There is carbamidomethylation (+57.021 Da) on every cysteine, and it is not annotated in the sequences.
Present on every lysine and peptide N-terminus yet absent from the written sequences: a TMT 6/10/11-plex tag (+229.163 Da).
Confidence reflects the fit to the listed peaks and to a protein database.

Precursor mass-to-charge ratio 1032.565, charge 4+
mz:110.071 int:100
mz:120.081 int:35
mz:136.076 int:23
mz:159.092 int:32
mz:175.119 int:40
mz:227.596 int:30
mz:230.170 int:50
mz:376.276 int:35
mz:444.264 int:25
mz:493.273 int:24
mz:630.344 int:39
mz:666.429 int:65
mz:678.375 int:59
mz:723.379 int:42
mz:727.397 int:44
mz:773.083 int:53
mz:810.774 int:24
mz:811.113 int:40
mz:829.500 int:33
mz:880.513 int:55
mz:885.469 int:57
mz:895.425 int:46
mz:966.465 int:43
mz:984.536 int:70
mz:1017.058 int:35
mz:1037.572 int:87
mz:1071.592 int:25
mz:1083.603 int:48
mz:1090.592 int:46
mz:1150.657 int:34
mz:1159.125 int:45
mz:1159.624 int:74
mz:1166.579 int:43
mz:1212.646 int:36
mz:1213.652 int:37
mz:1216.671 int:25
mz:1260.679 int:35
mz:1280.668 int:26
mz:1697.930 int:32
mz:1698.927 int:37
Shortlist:
1. LGFYGLHESDLDKVFHLPTTTFIGGQEPALPLR [fairly high]
Intensity explained: 57%
From protein: 2-oxoglutarate dehydrogenase complex component E1 (Ogdh, Q60597)
Location: 172-204
Organism: Mus musculus
Measured neutral mass: 4126.231 Da
Residues whose order the peaks leave open: L1-L6, H7-V14, P18-F22, G24-E27, P28-L32
Peak annotations: {"175.119": "y1", "666.429": "y6", "1037.572": "y10", "1150.657": "y11", "1697.930": "y16", "880.513": "b6", "1017.058": "b14++", "678.375": "b14+++", "1090.592": "b15++", "727.397": "b15+++", "1159.125": "b16++", "773.083": "b16+++", "810.774": "b17+++", "110.071": "Imm-H", "120.081": "Imm-F", "136.076": "Imm-Y", "230.170": "intact tag", "811.113": "b17+++ 13C", "1159.624": "b16++ 13C", "1698.927": "y16 13C"}

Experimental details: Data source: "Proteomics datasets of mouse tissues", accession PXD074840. Taxonomy: Mus musculus. Digestion of the proteins employed trypsin. Tandem mass spectra were obtained on Orbitrap Exploris 240 by means of HCD fragmentation.